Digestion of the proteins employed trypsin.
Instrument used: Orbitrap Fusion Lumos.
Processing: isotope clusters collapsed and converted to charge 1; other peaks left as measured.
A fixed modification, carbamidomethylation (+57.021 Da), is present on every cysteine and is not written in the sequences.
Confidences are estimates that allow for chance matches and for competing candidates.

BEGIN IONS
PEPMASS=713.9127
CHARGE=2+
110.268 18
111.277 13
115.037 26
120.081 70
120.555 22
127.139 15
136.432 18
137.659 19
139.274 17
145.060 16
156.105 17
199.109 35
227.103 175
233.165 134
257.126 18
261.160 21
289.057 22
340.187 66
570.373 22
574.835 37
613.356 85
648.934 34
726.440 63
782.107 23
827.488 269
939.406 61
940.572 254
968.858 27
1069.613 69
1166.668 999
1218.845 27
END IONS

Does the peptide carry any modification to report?
Yes. To be listed: a heavy SILAC label on R12.

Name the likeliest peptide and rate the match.
FIPEITISDILR[Label:13C(6)15N(4)] (prob. 99%)

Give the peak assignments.
imm. F (120.08); int PE-CO (199.11); int PE (227.10); a2+ (233.17); b2+ (261.16); int IPE (340.19); y10-H2O++ (574.84); y5+ (613.36); y6+ (726.44); y7+ (827.49); y8+ (940.57); y9+ (1069.61); y10+ (1166.67)

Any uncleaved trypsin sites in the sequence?
Zero missed sites.

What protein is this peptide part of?
L-2-hydroxyglutarate dehydrogenase, mitochondrial (L2HGDH, Q9H9P8), residues 388 to 399.

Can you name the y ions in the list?
y5, y6, y7, y8, y9 and y10.

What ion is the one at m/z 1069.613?
m/z 1069.613 is due to y9+, that is, the last 9 residues (EITISDILR), charge 1+.